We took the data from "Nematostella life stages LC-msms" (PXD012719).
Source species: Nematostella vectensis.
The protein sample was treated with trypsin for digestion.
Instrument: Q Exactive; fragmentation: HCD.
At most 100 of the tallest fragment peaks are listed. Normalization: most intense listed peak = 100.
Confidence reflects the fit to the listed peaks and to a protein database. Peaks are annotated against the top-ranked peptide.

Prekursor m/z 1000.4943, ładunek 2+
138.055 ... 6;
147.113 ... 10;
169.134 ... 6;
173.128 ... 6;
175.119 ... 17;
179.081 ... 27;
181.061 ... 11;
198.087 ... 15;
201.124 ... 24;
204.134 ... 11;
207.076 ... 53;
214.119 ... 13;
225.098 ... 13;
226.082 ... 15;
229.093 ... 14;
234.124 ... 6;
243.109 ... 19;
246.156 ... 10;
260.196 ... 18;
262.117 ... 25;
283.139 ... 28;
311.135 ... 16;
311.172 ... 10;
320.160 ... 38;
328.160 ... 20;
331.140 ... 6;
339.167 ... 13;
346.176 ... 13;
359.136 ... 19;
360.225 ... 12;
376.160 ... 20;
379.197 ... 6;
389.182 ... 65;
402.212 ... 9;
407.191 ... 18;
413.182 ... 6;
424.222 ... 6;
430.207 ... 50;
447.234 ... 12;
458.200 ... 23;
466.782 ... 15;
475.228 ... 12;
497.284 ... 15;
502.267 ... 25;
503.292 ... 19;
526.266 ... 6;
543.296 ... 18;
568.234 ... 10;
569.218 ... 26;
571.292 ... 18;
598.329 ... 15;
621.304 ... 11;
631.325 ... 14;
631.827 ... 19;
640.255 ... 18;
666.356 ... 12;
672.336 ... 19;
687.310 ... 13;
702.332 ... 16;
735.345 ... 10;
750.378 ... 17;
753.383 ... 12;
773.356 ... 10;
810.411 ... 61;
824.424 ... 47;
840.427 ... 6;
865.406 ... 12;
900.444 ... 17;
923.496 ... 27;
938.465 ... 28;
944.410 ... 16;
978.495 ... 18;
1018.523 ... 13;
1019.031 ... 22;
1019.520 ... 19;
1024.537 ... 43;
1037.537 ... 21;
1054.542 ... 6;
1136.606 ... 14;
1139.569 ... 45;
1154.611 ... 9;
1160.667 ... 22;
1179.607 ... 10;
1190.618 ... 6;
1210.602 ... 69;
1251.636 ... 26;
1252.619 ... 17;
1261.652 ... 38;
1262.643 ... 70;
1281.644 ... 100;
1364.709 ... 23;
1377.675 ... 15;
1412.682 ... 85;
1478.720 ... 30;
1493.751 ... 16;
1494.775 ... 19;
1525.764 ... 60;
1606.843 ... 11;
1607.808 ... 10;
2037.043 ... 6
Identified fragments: 175.12 y1 +R; 246.16 y2 +A; 503.29 y5 +GSL; 666.36 y6 +Y; 753.38 y7 +S; 810.41 y8 +G; 923.50 y9 +L; 1024.54 y10 +T; 1139.57 y11 +D; 1210.60 y12 +A; 1281.64 y13 +A; 1412.68 y14 +M; 1525.76 y15 +L; 262.12 b2 +FN; 376.16 b4 +GG; 475.23 b5 +V; 1606.84 y16-H2O; 1607.81 y16-NH3; 359.14 b4-NH3; 458.20 b5-NH3; 571.29 b6-NH3; 702.33 b7-NH3; 773.36 b8-NH3; 234.12 a2; 447.23 a5; 214.12 int(GGV); 229.09 int(NGG); 328.16 int(NGGV)
Proposed sequence: FNGGVLMAADTLGSYGSLAR
Conf.: 98%
Elemental formula: C87H138N24O28S
Mass error: -4.6 ppm
Share of listed intensity explained: 37%
Bond coverage: 15 of 19
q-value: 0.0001
Neutral mass: 1998.974 Da